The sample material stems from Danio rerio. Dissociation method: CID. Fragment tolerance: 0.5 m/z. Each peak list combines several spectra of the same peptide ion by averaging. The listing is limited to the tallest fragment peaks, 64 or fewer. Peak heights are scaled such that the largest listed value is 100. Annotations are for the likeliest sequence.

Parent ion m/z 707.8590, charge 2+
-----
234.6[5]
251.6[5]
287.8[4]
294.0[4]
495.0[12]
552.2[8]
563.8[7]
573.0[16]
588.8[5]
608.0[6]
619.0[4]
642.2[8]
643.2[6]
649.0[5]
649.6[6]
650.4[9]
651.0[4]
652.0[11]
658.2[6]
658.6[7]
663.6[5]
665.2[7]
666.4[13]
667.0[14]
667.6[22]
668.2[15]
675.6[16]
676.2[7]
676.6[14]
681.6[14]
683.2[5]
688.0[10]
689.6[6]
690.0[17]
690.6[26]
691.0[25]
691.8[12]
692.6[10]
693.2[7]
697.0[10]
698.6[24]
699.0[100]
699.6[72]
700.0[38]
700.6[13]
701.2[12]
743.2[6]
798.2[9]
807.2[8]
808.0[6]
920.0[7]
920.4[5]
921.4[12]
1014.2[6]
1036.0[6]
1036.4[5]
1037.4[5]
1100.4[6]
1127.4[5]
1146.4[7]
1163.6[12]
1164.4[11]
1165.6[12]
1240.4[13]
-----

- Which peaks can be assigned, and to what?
  807.2 (y7) | 920.4 (y8) | 1163.6 (y10) | 495.0 (b4) | 608.0 (b5) | 1014.2 (b9) | 1127.4 (b10) | 1240.4 (b11) | 1146.4 (y10-NH3) | 699.0 (prec-H2O++) | 699.6 (prec-NH3++) | 1164.4 (y10 isotope)

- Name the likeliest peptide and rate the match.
  NHQDITSM[Oxidation]AILR (confidence 99%)

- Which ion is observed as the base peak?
  m/z 699.0 represents prec-H2O++, namely the whole peptide after loss of water.